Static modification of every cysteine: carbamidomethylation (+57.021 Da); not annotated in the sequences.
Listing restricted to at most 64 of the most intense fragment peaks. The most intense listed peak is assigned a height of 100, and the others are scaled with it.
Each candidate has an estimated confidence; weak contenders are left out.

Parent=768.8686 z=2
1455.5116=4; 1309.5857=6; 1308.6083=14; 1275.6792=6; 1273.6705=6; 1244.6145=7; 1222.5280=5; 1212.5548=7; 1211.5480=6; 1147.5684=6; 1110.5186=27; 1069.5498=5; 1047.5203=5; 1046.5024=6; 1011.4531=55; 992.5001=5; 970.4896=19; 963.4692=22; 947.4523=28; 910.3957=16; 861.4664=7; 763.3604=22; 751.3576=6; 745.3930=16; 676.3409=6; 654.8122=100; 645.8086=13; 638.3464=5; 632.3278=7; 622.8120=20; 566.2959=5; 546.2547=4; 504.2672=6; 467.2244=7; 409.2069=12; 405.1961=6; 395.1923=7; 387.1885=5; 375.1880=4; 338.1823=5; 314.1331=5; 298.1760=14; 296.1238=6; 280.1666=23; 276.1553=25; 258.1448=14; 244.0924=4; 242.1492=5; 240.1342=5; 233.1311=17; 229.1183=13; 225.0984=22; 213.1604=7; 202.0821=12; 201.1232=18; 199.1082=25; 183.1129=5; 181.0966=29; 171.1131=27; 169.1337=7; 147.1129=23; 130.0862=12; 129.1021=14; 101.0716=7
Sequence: IDPTVTM(+15.99)MQVEEK, fairly high, 90% / IDPTVTMM(+15.99)QVEEK, very low, 10%
Same sequence; the site is what is uncertain.
PTMs: oxidation on M7; Molecular formula: C64H109N15O24S2; Mass error: +1.0 ppm; Intensity explained: 69%; Bond coverage: 11 of 12; From protein: 26S proteasome regulatory subunit 7 (PSMC2, P35998); Position in protein: 157-169; Measured neutral mass: 1535.723 Da; Order not fixed by the main ion series: I1-D2
Fragment ions for the first candidate:
1455.5116=4 [?]; 1309.5857=6 [?]; 1308.6083=14 [y11]; 1275.6792=6 [?]; 1273.6705=6 [?]; 1244.6145=7 [y11-CH4SO]; 1222.5280=5 [?]; 1212.5548=7 [y10 iso1]; 1211.5480=6 [y10]; 1147.5684=6 [y10-CH4SO]; 1110.5186=27 [y9]; 1069.5498=5 [?]; 1047.5203=5 [?]; 1046.5024=6 [?]; 1011.4531=55 [y8]; 992.5001=5 [?]; 970.4896=19 [?]; 963.4692=22 [?]; 947.4523=28 [y8-CH4SO]; 910.3957=16 [y7]; 861.4664=7 [?]; 763.3604=22 [y6]; 751.3576=6 [?]; 745.3930=16 [?]; 676.3409=6 [?]; 654.8122=100 [y11++]; 645.8086=13 [y11-H2O++]; 638.3464=5 [?]; 632.3278=7 [y5]; 622.8120=20 [y11-CH4SO++]; 566.2959=5 [?]; 546.2547=4 [?]; 504.2672=6 [y4]; 467.2244=7 [?]; 409.2069=12 [b4-H2O]; 405.1961=6 [y3]; 395.1923=7 [?]; 387.1885=5 [y3-H2O]; 375.1880=4 [?]; 338.1823=5 [?]; 314.1331=5 [int. DPT]; 298.1760=14 [a3]; 296.1238=6 [int. DPT-H2O]; 280.1666=23 [?]; 276.1553=25 [y2]; 258.1448=14 [y2-H2O]; 244.0924=4 [?]; 242.1492=5 [?]; 240.1342=5 [?]; 233.1311=17 [?]; 229.1183=13 [b2]; 225.0984=22 [?]; 213.1604=7 [?]; 202.0821=12 [?]; 201.1232=18 [a2]; 199.1082=25 [int. PT]; 183.1129=5 [?]; 181.0966=29 [int. PT-H2O]; 171.1131=27 [int. PT-CO]; 169.1337=7 [?]; 147.1129=23 [y1]; 130.0862=12 [y1-NH3]; 129.1021=14 [y1-H2O]; 101.0716=7 [immonium Q]

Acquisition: The sample material stems from Homo sapiens. The sample: method: Q Exactive, LC-MS/MS. The protease used was trypsin. Spectra were acquired by HCD fragmentation.